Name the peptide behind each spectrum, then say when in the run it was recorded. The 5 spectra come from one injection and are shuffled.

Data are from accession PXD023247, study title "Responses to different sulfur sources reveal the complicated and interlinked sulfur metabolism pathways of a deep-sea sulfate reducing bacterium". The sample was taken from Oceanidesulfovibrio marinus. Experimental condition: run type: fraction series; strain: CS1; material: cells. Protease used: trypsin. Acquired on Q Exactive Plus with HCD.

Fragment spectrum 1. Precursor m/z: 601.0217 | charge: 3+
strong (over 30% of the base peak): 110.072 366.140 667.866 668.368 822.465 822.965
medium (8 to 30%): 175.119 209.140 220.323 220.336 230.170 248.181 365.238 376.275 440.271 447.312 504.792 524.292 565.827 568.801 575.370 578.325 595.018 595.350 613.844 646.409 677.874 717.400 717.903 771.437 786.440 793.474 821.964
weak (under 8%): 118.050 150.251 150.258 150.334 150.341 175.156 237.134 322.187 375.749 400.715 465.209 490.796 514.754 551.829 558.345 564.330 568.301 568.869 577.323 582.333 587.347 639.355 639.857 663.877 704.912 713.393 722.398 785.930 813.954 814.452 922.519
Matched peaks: 376.275 y1, 447.312 y2, 575.370 y3, 646.409 y4, 793.474 y5, 922.519 y6, 704.912 y8²⁺, 375.749 b2²⁺, 440.271 b3²⁺, 504.792 b4²⁺, 578.325 b5²⁺, 613.844 b6²⁺, 677.874 b7²⁺, 713.393 b8²⁺, 558.345 y3-NH3, 365.238 a1, 595.018 precursor-H2O³⁺, 595.350 precursor-NH3³⁺, 230.170 tag ion
Interpretation: [+229.1629]-YK[+229.1629]EEFAQAK[+229.1629]
Chance of being right: 99%
Alternative assignments: nothing close
Recorded at 25.5 min

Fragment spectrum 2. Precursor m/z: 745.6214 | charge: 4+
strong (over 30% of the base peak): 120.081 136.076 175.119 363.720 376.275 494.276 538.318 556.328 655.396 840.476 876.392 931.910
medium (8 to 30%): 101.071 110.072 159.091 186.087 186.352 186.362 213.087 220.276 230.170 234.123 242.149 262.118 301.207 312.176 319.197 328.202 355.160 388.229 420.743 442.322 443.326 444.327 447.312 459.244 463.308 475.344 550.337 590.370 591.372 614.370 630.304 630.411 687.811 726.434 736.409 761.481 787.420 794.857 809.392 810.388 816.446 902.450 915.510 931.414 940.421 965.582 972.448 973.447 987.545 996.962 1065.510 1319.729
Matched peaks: 175.119 y1, 312.176 y2, 459.244 y3, 787.420 y6, 902.450 y7, 1065.510 y8, 630.304 y10²⁺, 687.811 y11²⁺, 794.857 y13²⁺, 876.392 y14²⁺, 940.421 y15²⁺, 996.962 y16²⁺, 301.207 b1, 556.328 b4, 655.396 b5, 726.434 b6, 840.476 b7, 987.545 b8, 931.414 y15-H2O²⁺, 931.910 y15-NH3²⁺, 538.318 b4-H2O, 186.087 int AN, 234.123 int NF-CO, 242.149 int LQ, 262.118 int NF, 101.071 imm. Q, 110.072 imm. H, 120.081 imm. F, 136.076 imm. Y, 230.170 tag ion
Interpretation: [+229.1629]-APASVANFLQYVDDGHYDNTIFHR
Chance of being right: 99%
Alternative assignments: nothing close
Recorded at 52.5 min

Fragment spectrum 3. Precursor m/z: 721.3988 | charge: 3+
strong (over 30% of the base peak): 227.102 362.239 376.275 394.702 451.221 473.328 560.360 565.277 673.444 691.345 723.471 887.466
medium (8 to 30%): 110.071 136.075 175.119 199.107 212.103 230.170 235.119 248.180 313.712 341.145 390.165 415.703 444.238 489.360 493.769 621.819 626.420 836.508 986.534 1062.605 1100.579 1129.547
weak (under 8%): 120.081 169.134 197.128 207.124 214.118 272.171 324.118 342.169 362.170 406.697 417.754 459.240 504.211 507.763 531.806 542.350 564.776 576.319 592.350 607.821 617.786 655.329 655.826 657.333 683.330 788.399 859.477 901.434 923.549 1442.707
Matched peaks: 376.275 y1, 473.328 y2, 560.360 y3, 673.444 y4, 836.508 y5, 1062.605 y7, 531.806 y7²⁺, 576.319 b4, 691.345 b5, 788.399 b6, 887.466 b7, 986.534 b8, 1100.579 b9, 542.350 y3-H2O, 272.171 y3-NH3²⁺, 859.477 a7, 169.134 int PV-CO, 197.128 int PV, 199.107 int PE-CO, 212.103 int NP, 214.118 int VN, 227.102 int PE, 341.145 int NPE, 390.165 int PEY, 504.211 int NPEY, 136.075 imm. Y, 230.170 tag ion
Interpretation: [+229.1629]-SASTDPVVNPEYISPK[+229.1629]
Chance of being right: 99%
Alternative assignments: nothing close
Recorded at 37.6 min

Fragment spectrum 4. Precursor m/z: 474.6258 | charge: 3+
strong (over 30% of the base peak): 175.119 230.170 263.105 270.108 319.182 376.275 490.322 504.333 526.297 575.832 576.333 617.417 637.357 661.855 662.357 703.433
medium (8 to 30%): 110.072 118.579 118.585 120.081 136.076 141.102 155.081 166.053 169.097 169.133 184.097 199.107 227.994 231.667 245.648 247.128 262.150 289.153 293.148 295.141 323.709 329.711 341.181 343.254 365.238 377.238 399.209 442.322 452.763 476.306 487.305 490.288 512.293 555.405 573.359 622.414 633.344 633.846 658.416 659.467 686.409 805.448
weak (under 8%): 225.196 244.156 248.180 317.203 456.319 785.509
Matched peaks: 376.275 y1, 504.333 y2, 617.417 y3, 785.509 y5, 377.238 b1, 490.322 b2, 637.357 b3, 805.448 b5, 487.305 y2-NH3, 244.156 y2-NH3²⁺, 573.359 b3-CH4SO, 120.081 imm. F, 230.170 tag ion
Interpretation: [+229.1629]-FIM[+15.9949]PAIQK[+229.1629]
Chance of being right: 99%
Alternative assignments: nothing close
Recorded at 39.0 min

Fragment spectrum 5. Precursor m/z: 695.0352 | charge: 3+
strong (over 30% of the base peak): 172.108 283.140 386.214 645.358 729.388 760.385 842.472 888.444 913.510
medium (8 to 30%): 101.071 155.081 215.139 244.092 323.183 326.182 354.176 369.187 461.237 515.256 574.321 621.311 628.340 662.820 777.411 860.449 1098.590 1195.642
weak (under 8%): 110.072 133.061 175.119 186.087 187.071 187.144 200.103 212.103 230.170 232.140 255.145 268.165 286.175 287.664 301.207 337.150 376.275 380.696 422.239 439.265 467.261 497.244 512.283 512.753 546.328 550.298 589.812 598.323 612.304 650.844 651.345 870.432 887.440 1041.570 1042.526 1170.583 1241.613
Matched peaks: 175.119 y1, 232.140 y2, 386.214 y4, 515.256 y5, 628.340 y6, 729.388 y7, 842.472 y8, 913.510 y9, 1041.570 y10, 1098.590 y11, 1195.642 y12, 598.323 y12²⁺, 301.207 b1, 461.237 b2, 574.321 b3, 645.358 b4, 760.385 b5, 888.444 b6, 1042.526 b8, 1170.583 b9, 1241.613 b10, 369.187 y4-NH3, 497.244 y5-H2O, 512.283 y10-H2O²⁺, 589.812 y12-NH3²⁺, 870.432 b6-H2O, 546.328 a3, 860.449 a6, 155.081 int PG, 172.108 int QA-CO, 186.087 int GQ, 187.071 int AD, 187.144 int IT-CO, 200.103 int QA, 212.103 int PGG, 215.139 int IT, 244.092 int DQ, 268.165 int AIT-H2O, 283.140 int QPG, 286.175 int AIT, 354.176 int PGQA, 467.261 int PGQAI, 101.071 imm. Q, 230.170 tag ion
Interpretation: [+229.1629]-AC[+57.0215]LADQPGQAITIEPGGR
Chance of being right: 99%
Alternative assignments: nothing close
Recorded at 33.1 min